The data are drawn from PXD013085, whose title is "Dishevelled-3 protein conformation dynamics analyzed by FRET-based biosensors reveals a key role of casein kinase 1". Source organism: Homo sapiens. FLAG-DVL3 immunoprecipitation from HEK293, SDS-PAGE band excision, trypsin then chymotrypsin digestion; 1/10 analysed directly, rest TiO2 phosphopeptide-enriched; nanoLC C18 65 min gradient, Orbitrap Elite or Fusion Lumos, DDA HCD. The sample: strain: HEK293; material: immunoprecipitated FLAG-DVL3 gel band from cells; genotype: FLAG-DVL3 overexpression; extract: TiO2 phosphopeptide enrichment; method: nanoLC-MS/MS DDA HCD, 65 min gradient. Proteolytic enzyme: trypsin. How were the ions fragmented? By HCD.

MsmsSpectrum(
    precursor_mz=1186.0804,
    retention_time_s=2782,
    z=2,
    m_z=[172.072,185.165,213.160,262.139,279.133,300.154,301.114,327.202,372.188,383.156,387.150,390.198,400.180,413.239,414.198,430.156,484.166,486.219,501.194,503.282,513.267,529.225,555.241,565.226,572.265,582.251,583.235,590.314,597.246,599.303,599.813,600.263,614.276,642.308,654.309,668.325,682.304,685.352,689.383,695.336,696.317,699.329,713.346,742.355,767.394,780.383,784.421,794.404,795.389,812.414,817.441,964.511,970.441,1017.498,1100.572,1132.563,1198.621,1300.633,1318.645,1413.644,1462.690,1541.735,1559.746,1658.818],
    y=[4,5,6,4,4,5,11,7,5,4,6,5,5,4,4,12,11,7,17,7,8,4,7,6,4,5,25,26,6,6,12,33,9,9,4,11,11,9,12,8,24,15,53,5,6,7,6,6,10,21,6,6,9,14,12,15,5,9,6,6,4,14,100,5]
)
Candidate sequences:
1. IVNGEEAVPGSWPW[Dioxidation]QVSLQDK | uncertain, 45%
2. IVNGEEAVPGSW[Dioxidation]PWQVSLQDK | uncertain, 40%
The doubt is over which residue is modified.
Protein's organism: Bos taurus; Observed mass: 2370.146 Da
Matched peaks (best match):
- y(2), 262.139
- y(3), 390.198
- y(4), 503.282
- y(5), 590.314
- y(6), 689.383
- y(7), 817.441
- y(9), 1132.563
- y(10), 1318.645
- y(12), 1462.690
- y(13), 1559.746
- y(13)^2, 780.383
- y(14), 1658.818
- b(2), 213.160
- b(3), 327.202
- b(5), 513.267
- b(6), 642.308
- b(7), 713.346
- b(8), 812.414
- y(3)-H2O, 372.188
- y(8)-H2O, 1017.498
- y(10)-H2O, 1300.633
- y(13)-H2O, 1541.735
- b(7)-H2O, 695.336
- b(7)-NH3, 696.317
- b(8)-H2O, 794.404
- b(8)-NH3, 795.389
- a(2), 185.165
- a(7), 685.352
- a(8), 784.421
- NG internal, 172.072
- EAV internal, 300.154
- NGE internal, 301.114
- GEEA internal, 387.150
- VNGE internal, 400.180
- NGEE internal, 430.156